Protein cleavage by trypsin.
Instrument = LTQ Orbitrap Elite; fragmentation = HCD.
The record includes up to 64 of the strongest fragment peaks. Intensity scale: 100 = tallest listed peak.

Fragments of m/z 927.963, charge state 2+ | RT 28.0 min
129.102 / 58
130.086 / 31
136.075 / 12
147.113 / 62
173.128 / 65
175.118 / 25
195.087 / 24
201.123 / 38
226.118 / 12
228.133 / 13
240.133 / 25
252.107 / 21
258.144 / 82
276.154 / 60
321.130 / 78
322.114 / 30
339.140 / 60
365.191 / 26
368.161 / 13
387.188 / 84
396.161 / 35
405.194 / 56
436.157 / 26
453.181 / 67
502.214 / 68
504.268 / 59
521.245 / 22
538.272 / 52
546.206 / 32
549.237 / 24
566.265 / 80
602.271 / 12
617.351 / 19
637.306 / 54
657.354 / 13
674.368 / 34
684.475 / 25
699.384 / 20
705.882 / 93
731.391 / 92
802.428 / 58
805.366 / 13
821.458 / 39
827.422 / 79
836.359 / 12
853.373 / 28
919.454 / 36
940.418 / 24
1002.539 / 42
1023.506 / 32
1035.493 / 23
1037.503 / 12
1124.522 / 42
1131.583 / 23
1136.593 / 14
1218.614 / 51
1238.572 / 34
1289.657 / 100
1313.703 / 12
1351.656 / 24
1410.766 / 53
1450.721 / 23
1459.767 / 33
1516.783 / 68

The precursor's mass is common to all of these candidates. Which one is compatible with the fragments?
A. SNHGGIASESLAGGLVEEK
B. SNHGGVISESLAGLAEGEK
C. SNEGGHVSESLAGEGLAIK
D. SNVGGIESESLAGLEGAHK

SNHGGIASESLAGGLVEEK (A).

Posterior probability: 0.99
Peak labels: 129.10 is y(1)-H2O, 130.09 is y(1)-NH3, 147.11 is y(1), 173.13 is int. SL-CO, 195.09 is int. HG, 201.12 is int. SL, 228.13 is int. GGI, 252.11 is int. NH, 258.14 is y(2)-H2O, 276.15 is y(2), 321.13 is b(3)-H2O, 322.11 is b(3)-NH3, 339.14 is b(3), 365.19 is int. HGGI, 387.19 is y(3)-H2O, 396.16 is b(4), 405.19 is y(3), 436.16 is b(5)-NH3, 453.18 is b(5), 504.27 is y(4), 538.27 is a(6), 549.24 is b(6)-NH3, 566.27 is b(6), 617.35 is y(5), 637.31 is b(7), 674.37 is y(6), 731.39 is y(7), 802.43 is y(8), 827.42 is y(17)^2, 836.36 is b(9)-NH3, 853.37 is b(9), 919.45 is parent-NH3^2, 940.42 is b(10), 1002.54 is y(10), 1035.49 is b(11)-H2O, 1124.52 is b(12), 1131.58 is y(11), 1218.61 is y(12), 1238.57 is b(14), 1289.66 is y(13), 1351.66 is b(15), 1450.72 is b(16), 1459.77 is y(15), 1516.78 is y(16)